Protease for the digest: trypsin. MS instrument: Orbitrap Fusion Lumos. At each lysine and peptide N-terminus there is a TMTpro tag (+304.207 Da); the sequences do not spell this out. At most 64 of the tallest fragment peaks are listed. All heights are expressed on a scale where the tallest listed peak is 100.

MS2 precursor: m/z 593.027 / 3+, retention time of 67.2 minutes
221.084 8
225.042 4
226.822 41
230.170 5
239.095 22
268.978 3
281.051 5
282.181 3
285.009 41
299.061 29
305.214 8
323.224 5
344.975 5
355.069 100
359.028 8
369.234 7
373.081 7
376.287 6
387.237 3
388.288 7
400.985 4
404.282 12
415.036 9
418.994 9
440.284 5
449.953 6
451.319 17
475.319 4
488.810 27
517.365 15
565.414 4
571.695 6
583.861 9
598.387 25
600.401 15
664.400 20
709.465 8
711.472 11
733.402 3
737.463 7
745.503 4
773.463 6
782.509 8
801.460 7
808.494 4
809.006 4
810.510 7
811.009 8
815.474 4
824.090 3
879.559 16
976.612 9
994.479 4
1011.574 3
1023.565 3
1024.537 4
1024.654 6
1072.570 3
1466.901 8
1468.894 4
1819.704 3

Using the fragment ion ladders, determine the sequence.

The precursor m/z of 593.027 at charge 3+ translates to a neutral mass of 1776.059 Da.

The y-ion series, read from the C-terminus, with a start of 19.018 (water plus a proton):
y1 451.319: +432.301 = K(+304.21)
y2 598.387: +147.068 = F
y3 711.472: +113.085 = L/I
y4 782.509: +71.037 = A
y5 879.559: +97.050 = P
y6 976.612: +97.053 = P
Spacing between the final y ion and MH+: 800.45 = an unread stretch

Start at 1.007 (a proton) and follow the b series from the N-terminus:
b1 404.282: +403.275 = V with the terminal +304.21
b2 517.365: +113.083 = L/I
b3 664.400: +147.035 = M(+15.99)
b4 801.460: +137.060 = H

Answer: the peptide is VIM[Oxidation]HPPAIFK, with calculated mass 1776.062 Da. The steps do not tell L from I, so the letters chosen there are not shown by the ladders.

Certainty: 0.99
Assigned peaks: 451.319 is y1 +K | 598.387 is y2 +F | 711.472 is y3 +I | 782.509 is y4 +A | 879.559 is y5 +P | 440.284 is y5^2 | 976.612 is y6 +P | 488.810 is y6^2 | 404.282 is b1 +V | 517.365 is b2 +I | 664.400 is b3 +M[Oxidation] | 801.460 is b4 +H | 600.401 is b3-64 | 737.463 is b4-64 | 376.287 is a1 | 773.463 is a4 | 571.695 is precursor-64^3 | 282.181 is internal PAI | 305.214 is whole tag